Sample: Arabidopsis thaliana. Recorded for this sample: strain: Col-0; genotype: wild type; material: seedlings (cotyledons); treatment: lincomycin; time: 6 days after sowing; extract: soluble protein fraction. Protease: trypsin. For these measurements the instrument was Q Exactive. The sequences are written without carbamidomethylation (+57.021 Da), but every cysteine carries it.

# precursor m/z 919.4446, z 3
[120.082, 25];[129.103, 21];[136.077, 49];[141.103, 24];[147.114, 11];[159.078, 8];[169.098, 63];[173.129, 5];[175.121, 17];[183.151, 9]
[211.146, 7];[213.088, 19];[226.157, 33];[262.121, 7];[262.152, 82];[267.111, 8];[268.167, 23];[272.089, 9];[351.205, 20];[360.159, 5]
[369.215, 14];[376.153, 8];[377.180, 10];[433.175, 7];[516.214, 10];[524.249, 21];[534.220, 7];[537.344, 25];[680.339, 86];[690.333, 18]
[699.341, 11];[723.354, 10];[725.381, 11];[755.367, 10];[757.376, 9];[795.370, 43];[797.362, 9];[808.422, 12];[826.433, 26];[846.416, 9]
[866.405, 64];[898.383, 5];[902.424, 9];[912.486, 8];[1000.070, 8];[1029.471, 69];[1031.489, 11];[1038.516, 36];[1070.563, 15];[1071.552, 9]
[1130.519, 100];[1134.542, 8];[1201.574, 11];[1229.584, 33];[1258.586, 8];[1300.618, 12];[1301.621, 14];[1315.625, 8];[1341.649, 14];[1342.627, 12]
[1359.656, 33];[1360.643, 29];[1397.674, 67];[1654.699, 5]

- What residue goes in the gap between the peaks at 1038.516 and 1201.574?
  A residue mass of 163.063, that of tyrosine (Y), matches the observed gap of 163.058.

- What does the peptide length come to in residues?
  Number of residues: 26.

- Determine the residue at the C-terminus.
  Arginine [R].

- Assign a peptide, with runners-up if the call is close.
  #1 DSSPKPITPDYGTPAVTYADGVFDSR [very strong]

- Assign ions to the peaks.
  175.121 y1, 262.152 y2, 377.180 y3, 524.249 y4, 680.339 y6, 795.370 y7, 866.405 y8, 1029.471 y9, 1130.519 y10, 1229.584 y11, 1300.618 y12, 1397.674 y13, 699.341 y13 2+, 725.381 b7, 826.433 b8, 1038.516 b10, 1201.574 b11, 1359.656 b13, 690.333 y13-H2O 2+, 272.089 b3-H2O, 808.422 b8-H2O, 1341.649 b13-H2O, 1342.627 b13-NH3, 755.367 b15-H2O 2+, 141.103 int PA-CO, 159.078 int GT, 169.098 int PA, 183.151 int PI-CO, 211.146 int PI, 213.088 int PD, 226.157 int PK, 268.167 int PAV, 369.215 int TPAV, 376.153 int PDY, 433.175 int PDYG, 534.220 int PDYGT, 537.344 int PKPIT, 120.082 F immonium, 136.077 Y immonium, 1301.621 y12 M+1

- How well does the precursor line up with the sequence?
  The mass error is +5.2 ppm, as the calculated m/z is 919.4398.

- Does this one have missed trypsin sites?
  No missed sites.

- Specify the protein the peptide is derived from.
  Alpha/beta-Hydrolases superfamily protein (MAB16.20, F4K2Y3), residues 173 to 198; it is shared, with other genes numbering 2.

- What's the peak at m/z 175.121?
  Ion y1 is the peak at m/z 175.121: the last residue (R), charge 1+.